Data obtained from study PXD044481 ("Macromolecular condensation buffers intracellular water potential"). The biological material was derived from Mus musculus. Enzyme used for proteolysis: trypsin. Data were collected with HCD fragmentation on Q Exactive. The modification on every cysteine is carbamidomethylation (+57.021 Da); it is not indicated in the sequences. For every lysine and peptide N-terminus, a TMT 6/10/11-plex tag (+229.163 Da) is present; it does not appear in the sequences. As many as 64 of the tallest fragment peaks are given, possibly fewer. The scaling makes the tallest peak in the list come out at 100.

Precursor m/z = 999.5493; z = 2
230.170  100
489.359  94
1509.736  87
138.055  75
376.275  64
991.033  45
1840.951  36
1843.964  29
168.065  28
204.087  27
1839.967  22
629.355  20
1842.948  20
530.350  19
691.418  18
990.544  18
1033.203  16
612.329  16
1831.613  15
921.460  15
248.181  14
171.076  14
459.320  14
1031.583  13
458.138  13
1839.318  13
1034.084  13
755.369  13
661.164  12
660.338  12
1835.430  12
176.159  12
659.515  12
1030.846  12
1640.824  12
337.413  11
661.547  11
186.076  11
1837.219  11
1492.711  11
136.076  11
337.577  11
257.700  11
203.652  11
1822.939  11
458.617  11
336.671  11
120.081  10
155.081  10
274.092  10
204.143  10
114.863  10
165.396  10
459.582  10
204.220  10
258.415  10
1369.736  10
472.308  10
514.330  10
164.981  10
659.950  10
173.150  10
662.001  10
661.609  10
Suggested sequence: QRDYETATLSDIK (prob. 0.99)
Modified residues: only the fixed ones
Chemical formula: C81[13C]8H146N20[15N]2O29
Error: +0.3 ppm
Share of listed intensity explained: 42%
Cleavages seen: 6 of 12
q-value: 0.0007
Measured neutral mass: 1997.084 Da
Labelled peaks: y1+ (376.275) | y2+ (489.359) | y4+ (691.418) | y10+ (1369.736) | b2+ (514.330) | b3+ (629.355) | b5+ (921.460) | b11+ (1509.736) | b11++ (755.369) | b3-NH3+ (612.329) | b11-NH3+ (1492.711) | p-H2O++ (990.544) | p-NH3++ (991.033) | immonium Y (136.076) | whole tag (230.170)